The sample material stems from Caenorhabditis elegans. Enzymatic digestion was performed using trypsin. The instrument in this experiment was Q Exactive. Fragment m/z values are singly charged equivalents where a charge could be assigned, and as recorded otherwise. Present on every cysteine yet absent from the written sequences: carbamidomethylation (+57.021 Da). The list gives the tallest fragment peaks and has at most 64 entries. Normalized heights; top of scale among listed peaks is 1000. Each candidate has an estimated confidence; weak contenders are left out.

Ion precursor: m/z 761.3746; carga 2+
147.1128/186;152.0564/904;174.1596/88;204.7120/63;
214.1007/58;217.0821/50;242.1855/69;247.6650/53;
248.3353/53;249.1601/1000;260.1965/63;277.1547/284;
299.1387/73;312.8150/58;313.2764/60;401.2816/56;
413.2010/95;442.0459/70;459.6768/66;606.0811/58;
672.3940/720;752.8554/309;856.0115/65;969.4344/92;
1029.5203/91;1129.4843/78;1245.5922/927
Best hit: YLSEDNQPLSDIK (90%)
PTMs: none | Molecular formula: C66H104N16O25 | Error: -0.8 ppm | Protein match: Helicase ATP-binding domain-containing protein (drh-3, Q93413) | Observed mass: 1520.735 Da | Order taken from the database: Y1-L2, S3-E4, D5-Q7, P8-D11
Assigned peaks: 147.1128 is y1; 217.0821 is int. SE; 242.1855 is y2-18; 249.1601 is a2; 260.1965 is y2; 277.1547 is b2; 413.2010 is int. PLSD; 672.3940 is y6; 752.8554 is parent-17^2; 1029.5203 is y9; 1245.5922 is y11